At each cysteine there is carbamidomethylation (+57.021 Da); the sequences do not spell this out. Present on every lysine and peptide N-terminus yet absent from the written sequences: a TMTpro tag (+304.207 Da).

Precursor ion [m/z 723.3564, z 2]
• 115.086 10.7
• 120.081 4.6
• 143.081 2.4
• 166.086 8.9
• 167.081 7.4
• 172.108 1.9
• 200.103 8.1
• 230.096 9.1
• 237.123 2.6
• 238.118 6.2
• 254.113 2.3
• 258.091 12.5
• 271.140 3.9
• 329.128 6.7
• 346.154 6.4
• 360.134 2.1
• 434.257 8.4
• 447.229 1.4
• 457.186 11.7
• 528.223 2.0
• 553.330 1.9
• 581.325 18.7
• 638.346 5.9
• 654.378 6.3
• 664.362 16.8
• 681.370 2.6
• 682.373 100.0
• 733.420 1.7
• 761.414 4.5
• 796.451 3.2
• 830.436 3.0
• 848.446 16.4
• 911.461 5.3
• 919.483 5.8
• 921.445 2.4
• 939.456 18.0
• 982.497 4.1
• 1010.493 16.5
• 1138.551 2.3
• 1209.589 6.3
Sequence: EFTPCAQAAF - high
Share of listed intensity explained: 83%
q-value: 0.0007
Neutral mass: 1444.698 Da
Residues whose order the peaks leave open: P4-C5
Peak identities: 115.086 -> internal-AA-CO | 120.081 -> imm(F) | 143.081 -> internal-AA | 166.086 -> y(1) | 172.108 -> internal-AQ-CO | 200.103 -> internal-AQ | 230.096 -> internal-PC-CO | 237.123 -> y(2) | 258.091 -> internal-PC | 271.140 -> internal-AQA | 329.128 -> internal-PCA | 360.134 -> internal-CAQ | 434.257 -> b(1) | 457.186 -> internal-PCAQ | 528.223 -> internal-PCAQA | 553.330 -> a(2) | 581.325 -> b(2) | 654.378 -> a(3) | 664.362 -> b(3)-H2O | 682.373 -> b(3) | 761.414 -> b(4)-H2O | 911.461 -> a(5) | 921.445 -> b(5)-H2O | 939.456 -> b(5) | 982.497 -> a(6) | 1010.493 -> b(6) | 1138.551 -> b(7) | 1209.589 -> b(8)

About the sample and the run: Biological source: Rattus norvegicus. Sample conditions: material: hippocampus; time: young adult (8 weeks old at start); tmt mix: ethanol gavage and water gavage rats; fraction: 20. Proteins were digested with trypsin. MS instrument: Q Exactive HF.